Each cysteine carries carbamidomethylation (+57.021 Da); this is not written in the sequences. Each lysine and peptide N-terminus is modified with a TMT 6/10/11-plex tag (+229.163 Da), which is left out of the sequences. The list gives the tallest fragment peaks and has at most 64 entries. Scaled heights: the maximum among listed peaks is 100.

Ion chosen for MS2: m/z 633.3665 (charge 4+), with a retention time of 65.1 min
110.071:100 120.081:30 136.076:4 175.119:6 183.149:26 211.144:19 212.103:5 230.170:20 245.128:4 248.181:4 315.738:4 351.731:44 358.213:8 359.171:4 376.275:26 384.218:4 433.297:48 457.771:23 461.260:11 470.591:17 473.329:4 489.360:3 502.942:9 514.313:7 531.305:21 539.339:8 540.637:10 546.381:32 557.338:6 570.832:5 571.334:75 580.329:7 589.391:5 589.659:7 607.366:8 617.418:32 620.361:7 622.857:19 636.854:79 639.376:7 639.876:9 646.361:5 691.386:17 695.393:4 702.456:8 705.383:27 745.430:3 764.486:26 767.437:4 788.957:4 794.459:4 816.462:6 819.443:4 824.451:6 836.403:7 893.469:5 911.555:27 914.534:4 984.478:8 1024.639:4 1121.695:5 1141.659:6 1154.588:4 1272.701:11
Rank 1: KDPDINMHPLFFALGK (prob. 0.99)
Modified residues: only the fixed ones; Elemental formula: C110[13C]12H191N24[15N]3O28S; Calculated monoisotopic mass: 2529.4386 Da; Intensity explained: 76%; Cleavages seen: 13 of 15; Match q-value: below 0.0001; From protein: Acyl-CoA (8-3)-desaturase (Fads1, Q920L1); Taxon: Mus musculus; Observed mass: 2529.437 Da; Order taken from the database: K1-D2, P3-D4
Fragment ions:
110.071 100 immonium H
120.081 30 immonium F
136.076 4 ?
175.119 6 ?
183.149 26 PL-CO internal
211.144 19 PL internal
212.103 5 ?
230.170 20 whole tag
245.128 4 ?
248.181 4 ?
315.738 4 ?
351.731 44 b2(2+)
358.213 8 PLF internal
359.171 4 INM internal
376.275 26 y1
384.218 4 ?
433.297 48 y2
457.771 23 b4(2+)
461.260 11 ?
470.591 17 b8(3+)
473.329 4 ?
489.360 3 ?
502.942 9 b9(3+)
514.313 7 b5(2+)
531.305 21 ?
539.339 8 ?
540.637 10 b10(3+)
546.381 32 y3
557.338 6 ?
570.832 5 ?
571.334 75 b6(2+)
580.329 7 ?
589.391 5 ?
589.659 7 b11(3+)
607.366 8 ?
617.418 32 y4
620.361 7 ?
622.857 19 ?
636.854 79 b7(2+)
639.376 7 ?
639.876 9 ?
646.361 5 ?
691.386 17 ?
695.393 4 y10(2+)
702.456 8 b2
705.383 27 b8(2+)
745.430 3 ?
764.486 26 y5
767.437 4 ?
788.957 4 ?
794.459 4 ?
816.462 6 ?
819.443 4 ?
824.451 6 ?
836.403 7 ?
893.469 5 ?
911.555 27 y6
914.534 4 b4
984.478 8 ?
1024.639 4 y7
1121.695 5 y8
1141.659 6 b6
1154.588 4 ?
1272.701 11 b7

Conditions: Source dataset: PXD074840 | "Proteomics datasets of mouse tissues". Sample organism: Mus musculus. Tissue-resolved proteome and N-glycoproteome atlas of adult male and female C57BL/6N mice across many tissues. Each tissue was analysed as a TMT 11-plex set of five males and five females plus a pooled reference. Recorded for this sample: strain: C57BL/6N; sex: male and female mixed in TMT set. Protease used: trypsin. Fragmentation by HCD; spectra measured on Orbitrap Exploris 240.